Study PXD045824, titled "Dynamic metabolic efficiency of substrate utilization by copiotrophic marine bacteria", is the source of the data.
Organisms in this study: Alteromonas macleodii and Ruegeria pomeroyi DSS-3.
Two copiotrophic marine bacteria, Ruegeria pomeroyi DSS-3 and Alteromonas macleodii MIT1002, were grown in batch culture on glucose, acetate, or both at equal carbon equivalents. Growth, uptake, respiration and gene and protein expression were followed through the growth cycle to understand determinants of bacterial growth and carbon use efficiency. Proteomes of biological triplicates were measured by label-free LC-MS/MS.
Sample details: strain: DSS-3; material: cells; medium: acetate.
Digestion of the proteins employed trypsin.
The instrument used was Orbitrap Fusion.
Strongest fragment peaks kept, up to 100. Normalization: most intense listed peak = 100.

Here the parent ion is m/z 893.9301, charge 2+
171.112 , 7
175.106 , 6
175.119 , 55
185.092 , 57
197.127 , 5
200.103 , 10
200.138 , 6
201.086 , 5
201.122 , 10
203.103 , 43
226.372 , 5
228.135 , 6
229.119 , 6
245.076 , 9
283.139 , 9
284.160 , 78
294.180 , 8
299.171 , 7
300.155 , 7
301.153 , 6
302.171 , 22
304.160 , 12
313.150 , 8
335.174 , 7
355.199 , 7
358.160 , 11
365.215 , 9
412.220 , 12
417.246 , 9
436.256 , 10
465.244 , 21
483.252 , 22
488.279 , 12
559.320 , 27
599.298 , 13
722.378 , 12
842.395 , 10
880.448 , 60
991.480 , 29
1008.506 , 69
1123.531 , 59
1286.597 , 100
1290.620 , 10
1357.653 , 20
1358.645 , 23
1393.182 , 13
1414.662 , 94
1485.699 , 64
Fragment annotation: [(175.119, "y1 +R"), (304.160, "y2 +E"), (417.246, "y3 +L"), (488.279, "y4 +A"), (559.320, "y5 +A"), (722.378, "y6 +Y"), (880.448, "y8 +GT"), (1008.506, "y9 +Q"), (1123.531, "y10 +D"), (1286.597, "y11 +Y"), (1357.653, "y12 +A"), (1414.662, "y13 +G"), (1485.699, "y14 +A"), (203.103, "b2 +TT"), (302.171, "b3 +V"), (991.480, "y9-NH3"), (185.092, "b2-H2O"), (284.160, "b3-H2O"), (355.199, "b4-H2O"), (412.220, "b5-H2O"), (483.252, "b6-H2O"), (175.106, "a2"), (171.112, "int(VA)"), (200.103, "int(AGA)"), (201.122, "int(TV)"), (228.135, "int(VAG)"), (299.171, "int(VAGA)")]
Proposed sequence: TTVAGAYDQGTYAALER
Confidence: confident
Mods: none; Theoretical neutral mass: 1785.8533 Da; Error: -4.3 ppm; Matched intensity: 82%; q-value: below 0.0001; Protein: Sarcosine oxidase, alpha subunit family (SPO1746, Q5LSM1); Position in protein: 239-255; Species: Ruegeria pomeroyi; Neutral mass: 1785.846 Da; Residues the ladder does not order: G10-T11